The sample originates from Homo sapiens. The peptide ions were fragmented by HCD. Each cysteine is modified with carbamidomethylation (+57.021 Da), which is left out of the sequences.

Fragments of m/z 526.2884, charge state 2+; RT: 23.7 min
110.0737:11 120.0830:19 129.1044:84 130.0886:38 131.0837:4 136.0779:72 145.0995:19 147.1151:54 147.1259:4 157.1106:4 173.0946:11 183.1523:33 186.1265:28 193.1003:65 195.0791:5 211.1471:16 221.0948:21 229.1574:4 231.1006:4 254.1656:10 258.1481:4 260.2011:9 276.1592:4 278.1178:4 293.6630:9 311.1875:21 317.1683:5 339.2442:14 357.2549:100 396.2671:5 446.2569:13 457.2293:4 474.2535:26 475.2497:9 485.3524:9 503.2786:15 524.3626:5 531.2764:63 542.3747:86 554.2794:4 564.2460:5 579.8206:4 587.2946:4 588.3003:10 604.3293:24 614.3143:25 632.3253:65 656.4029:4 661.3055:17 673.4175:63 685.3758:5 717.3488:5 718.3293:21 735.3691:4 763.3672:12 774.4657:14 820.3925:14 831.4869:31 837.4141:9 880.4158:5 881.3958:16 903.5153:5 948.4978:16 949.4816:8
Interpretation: GYGTMGKPIK (99%)
Modifications: none
Formula: C47H78N12O13S
Theoretical neutral mass: 1050.5532 Da
Mass error: +8.6 ppm
Matched intensity: 58%
Neutral mass: 1050.562 Da
Ions assigned:
147.1151	y1
260.2011	y2
357.2549	y3
485.3524	y4
542.3747	y5
673.4175	y6
774.4657	y7
831.4869	y8
221.0948	b2
278.1178	b3
129.1044	y1-H2O
130.0886	y1-NH3
339.2442	y3-H2O
193.1003	a2
183.1523	internal PI-CO
186.1265	internal GK
211.1471	internal PI
317.1683	internal MGK
396.2671	internal GKPI
136.0779	imm Y